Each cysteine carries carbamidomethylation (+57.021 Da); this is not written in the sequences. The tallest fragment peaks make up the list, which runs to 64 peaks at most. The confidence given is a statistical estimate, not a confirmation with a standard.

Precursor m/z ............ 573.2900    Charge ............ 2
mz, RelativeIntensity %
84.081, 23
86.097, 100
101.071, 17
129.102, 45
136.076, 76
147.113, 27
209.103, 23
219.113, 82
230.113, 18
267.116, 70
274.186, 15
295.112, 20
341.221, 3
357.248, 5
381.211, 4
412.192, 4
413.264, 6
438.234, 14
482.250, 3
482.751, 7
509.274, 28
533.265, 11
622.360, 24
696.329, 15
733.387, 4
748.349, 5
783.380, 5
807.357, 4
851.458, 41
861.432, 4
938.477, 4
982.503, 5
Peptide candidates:
1. YMTQIAGYAK | almost certain
Mods: none | Molecular formula: C52H80N12O15S | Calculated mass: 1144.5587 Da | Precursor mass error: +5.9 ppm | Bonds covered: 7 of 9 | Protein: Carboxypeptidase (ctsa-2, Q94269) | Protein positions: 998-1007 | Taxon: Caenorhabditis elegans | Neutral mass: 1144.565 Da
Annotation:
ion	m/z
imm. L/I	86.097
imm. Y	136.076
a2	267.116
y1-H2O	129.102
y8	851.458
y5	509.274
y1	147.113
y6	622.360
imm. K-NH3	84.081
b2	295.112
internal TQ	230.113
imm. Q	101.071
y4	438.234
y9-H2O++	482.751
y9	982.503
y7-NH3	733.387
y3	381.211

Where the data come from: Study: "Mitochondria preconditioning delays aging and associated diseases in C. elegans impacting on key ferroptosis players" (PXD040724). Organism of origin: Caenorhabditis elegans. Conditions of this sample: material: whole worms; extract: tryptic digest of worm lysate. Digestion: trypsin. Data were collected on Q Exactive.